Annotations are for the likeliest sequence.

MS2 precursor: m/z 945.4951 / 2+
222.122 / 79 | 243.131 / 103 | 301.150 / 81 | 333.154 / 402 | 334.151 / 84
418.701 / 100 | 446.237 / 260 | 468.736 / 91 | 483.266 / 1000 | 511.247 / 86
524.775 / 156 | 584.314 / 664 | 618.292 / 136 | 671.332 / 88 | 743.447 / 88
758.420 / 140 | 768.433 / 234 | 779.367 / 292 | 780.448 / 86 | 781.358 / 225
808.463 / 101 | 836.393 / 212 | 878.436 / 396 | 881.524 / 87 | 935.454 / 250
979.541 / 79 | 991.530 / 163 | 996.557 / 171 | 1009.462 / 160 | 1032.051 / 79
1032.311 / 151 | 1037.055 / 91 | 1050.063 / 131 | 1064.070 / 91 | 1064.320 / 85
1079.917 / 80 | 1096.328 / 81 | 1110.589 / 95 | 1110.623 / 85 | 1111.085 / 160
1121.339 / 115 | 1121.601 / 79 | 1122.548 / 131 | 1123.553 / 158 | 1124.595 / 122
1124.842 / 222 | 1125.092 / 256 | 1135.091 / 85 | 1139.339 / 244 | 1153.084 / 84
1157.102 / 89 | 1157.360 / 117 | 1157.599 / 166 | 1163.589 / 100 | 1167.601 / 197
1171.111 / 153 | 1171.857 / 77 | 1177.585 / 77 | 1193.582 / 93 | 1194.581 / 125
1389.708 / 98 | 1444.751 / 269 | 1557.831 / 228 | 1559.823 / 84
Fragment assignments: 333.154 (b2); 446.237 (b3); 483.266 (y4); 584.314 (y5); 618.292 (b5); 768.433 (y7); 781.358 (b6); 881.524 (y8); 996.557 (y9); 1009.462 (b8); 1122.548 (b9); 1123.553 (b9 isotope); 1193.582 (b10); 1194.581 (b10 isotope); 1389.708 (b12-H2O); 1444.751 (y13); 1557.831 (y14)
Peptide call: (cam)-FQIGDYLDIAITPPNR
Estimated probability: 0.75
Could also be: -
Neutral mass: 1888.976 Da

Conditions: The sample comes from Homo sapiens. Experimental condition: strain: FreeStyle 293-F; material: cells; treatment: vehicle (DMSO); time: 10 min. Proteolysis was carried out with trypsin.